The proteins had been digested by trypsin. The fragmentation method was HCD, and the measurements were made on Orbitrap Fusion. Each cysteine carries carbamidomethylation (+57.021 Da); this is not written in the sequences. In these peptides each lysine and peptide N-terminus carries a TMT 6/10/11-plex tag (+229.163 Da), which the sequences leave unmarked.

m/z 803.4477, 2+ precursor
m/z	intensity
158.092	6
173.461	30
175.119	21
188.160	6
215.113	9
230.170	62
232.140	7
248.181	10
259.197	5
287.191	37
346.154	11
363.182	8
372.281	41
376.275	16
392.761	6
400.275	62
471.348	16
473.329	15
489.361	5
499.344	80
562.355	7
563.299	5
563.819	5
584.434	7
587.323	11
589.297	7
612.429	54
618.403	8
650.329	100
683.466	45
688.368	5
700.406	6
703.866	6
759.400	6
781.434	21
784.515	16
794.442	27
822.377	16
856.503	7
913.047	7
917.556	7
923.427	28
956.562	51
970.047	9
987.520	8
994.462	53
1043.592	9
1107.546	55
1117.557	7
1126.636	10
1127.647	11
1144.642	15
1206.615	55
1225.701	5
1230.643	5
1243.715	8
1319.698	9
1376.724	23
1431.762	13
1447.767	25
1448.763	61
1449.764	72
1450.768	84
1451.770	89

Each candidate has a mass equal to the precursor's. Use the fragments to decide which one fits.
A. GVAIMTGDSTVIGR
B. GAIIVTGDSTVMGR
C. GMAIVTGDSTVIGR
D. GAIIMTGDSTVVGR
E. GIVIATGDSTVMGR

Result: E, GIVIATGDSTVMGR.

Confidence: very strong, 99%
Peak labels: 650.329 = y6, 499.344 = b3, 400.275 = b2, 230.170 = whole tag, 1107.546 = y11, 1206.615 = y12, 612.429 = b4, 994.462 = y10, 956.562 = b8, 683.466 = b5, 372.281 = a2, 287.191 = b1, 923.427 = y9, 794.442 = prec-H2O^2+, 175.119 = y1, 471.348 = a3, 822.377 = y8, 784.515 = b6, 1144.642 = b10, 1431.762 = b13, 346.154 = y3-NH3, 1127.647 = b10-H2O isotope, 1126.636 = b10-H2O, 1319.698 = y13, 215.113 = y2-NH3, 1043.592 = b9, 1243.715 = b11, 363.182 = y3, 232.140 = y2, 584.434 = a4, 158.092 = y1-NH3, 1225.701 = b11-H2O, 563.299 = y5, 259.197 = a1